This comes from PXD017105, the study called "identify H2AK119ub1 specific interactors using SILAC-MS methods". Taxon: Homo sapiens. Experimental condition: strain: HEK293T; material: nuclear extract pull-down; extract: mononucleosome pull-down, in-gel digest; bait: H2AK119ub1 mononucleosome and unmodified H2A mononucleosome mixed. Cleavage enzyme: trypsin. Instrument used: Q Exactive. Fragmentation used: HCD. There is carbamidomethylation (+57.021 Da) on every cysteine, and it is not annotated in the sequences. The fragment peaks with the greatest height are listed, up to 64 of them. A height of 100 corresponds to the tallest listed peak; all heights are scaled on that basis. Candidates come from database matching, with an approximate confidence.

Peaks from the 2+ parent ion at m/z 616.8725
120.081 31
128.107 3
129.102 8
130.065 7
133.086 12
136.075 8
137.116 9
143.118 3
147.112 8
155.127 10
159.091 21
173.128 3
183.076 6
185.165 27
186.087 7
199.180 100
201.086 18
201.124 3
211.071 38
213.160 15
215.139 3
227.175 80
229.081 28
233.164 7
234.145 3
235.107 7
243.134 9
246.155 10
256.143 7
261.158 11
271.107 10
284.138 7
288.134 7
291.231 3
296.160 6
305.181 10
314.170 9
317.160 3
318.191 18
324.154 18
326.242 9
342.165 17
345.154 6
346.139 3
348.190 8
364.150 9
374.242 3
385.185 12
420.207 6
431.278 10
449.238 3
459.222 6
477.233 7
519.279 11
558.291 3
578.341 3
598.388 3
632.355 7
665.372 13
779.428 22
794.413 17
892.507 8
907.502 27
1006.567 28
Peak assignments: 120.08 (imm. F), 136.08 (imm. Y), 137.12 (y1-18), 155.13 (y1), 185.17 (int(LV-28)), 199.18 (a2), 213.16 (int(LV)), 215.14 (int(LE-28)), 227.18 (b2), 233.16 (int(FL-28)), 235.11 (int(SF)), 243.13 (int(LE)), 261.16 (int(FL)), 318.19 (y2), 326.24 (b3), 346.14 (int(ESF-18)), 348.19 (int(SFL)), 364.15 (int(ESF)), 431.28 (y3), 477.23 (int(LESF)), 578.34 (y4), 665.37 (y5), 794.41 (y6), 907.50 (y7), 1006.57 (y8)
Candidate peptides:
- LLVLESFLYK[Label:13C(6)15N(2)], secure
Elemental formula: C55[13C]6H97N9[15N]2O15 | Precursor mass error: -0.3 ppm | Matched intensity: 56% | Bond coverage: 8 of 9 | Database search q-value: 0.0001 | From protein: FLYWCH-type zinc finger-containing protein 1 (FLYWCH1, Q4VC44) | Protein positions: 125-134 | Taxon: Homo sapiens | Residues whose order the peaks leave open: none